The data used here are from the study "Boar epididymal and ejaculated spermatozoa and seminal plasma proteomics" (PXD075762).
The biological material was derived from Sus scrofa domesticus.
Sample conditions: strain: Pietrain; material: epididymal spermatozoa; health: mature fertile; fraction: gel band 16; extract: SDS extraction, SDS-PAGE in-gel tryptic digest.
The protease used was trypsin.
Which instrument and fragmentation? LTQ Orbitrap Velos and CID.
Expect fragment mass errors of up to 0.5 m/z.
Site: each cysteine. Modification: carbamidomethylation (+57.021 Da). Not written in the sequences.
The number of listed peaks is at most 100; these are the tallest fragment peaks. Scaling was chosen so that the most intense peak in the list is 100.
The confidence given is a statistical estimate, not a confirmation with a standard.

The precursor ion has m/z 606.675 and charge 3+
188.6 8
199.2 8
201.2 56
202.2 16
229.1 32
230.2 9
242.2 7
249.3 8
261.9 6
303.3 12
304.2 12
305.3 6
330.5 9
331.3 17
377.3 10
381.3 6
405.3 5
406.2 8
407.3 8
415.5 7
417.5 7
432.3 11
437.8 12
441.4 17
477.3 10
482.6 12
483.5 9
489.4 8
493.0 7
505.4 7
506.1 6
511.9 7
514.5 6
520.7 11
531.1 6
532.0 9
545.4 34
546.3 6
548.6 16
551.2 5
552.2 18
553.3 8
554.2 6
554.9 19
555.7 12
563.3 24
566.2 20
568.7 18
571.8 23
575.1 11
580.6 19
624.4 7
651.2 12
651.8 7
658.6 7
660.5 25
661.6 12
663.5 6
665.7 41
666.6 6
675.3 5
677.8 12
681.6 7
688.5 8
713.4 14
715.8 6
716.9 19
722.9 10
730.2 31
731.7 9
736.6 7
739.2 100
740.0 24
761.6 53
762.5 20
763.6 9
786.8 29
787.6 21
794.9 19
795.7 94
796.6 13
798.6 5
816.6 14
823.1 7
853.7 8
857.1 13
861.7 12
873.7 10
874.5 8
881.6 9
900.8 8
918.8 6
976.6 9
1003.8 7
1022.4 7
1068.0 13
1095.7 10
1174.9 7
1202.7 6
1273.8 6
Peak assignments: 303.3 is y2+ | 432.3 is y3+ | 545.4 is y4+ | 660.5 is y5+ | 761.6 is y6+ | 381.3 is y6++ | 437.8 is y7++ | 566.2 is y9++ | 665.7 is y11++ | 739.2 is y12++ | 795.7 is y13++ | 568.7 is y14+++ | 229.1 is b2+ | 489.4 is b4+ | 688.5 is b6+ | 816.6 is b7+ | 1273.8 is b11+ | 730.2 is y12-H2O++ | 798.6 is b7-H2O+ | 201.2 is a2+ | 546.3 is y4+ isotope | 661.6 is y5+ isotope | 762.5 is y6+ isotope
Interpretation: DLLFKAQQLTDLERK
Match confidence: 0.99
Alternatives: none in contention
Protein: Leucine zipper protein 2 (LUZP2, A0A8D0WZU1) | Protein positions: 170-184 | Neutral mass: 1817.003 Da | Order not shown by the fragments: K5-A6, R14-K15